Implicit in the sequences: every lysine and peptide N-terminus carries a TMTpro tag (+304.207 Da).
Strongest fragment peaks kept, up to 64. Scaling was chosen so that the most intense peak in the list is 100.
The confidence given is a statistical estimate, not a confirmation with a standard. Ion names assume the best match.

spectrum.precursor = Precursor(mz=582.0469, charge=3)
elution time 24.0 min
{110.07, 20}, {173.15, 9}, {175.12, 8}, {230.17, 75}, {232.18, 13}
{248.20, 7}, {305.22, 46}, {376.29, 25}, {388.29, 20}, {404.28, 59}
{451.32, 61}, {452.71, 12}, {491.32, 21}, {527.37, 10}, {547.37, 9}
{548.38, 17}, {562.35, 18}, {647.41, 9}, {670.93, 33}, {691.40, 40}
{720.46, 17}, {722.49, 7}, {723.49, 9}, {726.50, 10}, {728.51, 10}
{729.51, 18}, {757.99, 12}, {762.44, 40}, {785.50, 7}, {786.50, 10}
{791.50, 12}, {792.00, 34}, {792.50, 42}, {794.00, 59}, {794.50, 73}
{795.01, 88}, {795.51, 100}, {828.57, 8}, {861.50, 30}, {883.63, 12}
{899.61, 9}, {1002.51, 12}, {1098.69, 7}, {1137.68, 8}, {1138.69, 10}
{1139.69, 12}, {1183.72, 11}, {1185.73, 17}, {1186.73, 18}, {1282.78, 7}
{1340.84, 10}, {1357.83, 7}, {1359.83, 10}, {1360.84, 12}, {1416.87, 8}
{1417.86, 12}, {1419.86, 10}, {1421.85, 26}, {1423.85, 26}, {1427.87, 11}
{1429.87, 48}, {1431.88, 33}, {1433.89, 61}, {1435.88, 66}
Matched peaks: 451.32: y1, 883.63: y2, 527.37: y4 2+, 1340.84: y7, 670.93: y7 2+, 404.28: b1, 491.32: b2, 562.35: b3, 691.40: b4, 762.44: b5, 861.50: b6, 647.41: b7 2+, 376.29: a1, 305.22: whole tag
Peptide call: VSAEAVKK
Estimated confidence: very strong
Chemical formula: C60[13C]21H141N13[15N]6O21
Precursor error: +6.5 ppm
Bond coverage: 7 of 7
Organism: Mus musculus
Order not fixed by the main ion series: none

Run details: The sample derives from Mus musculus. Experimental condition: run type: fraction series; material: white adipose tissue; fraction: basic pH reverse phase fraction 34. Proteolysis: trypsin. Fragmentation was carried out by HCD, with Q Exactive HF as the instrument.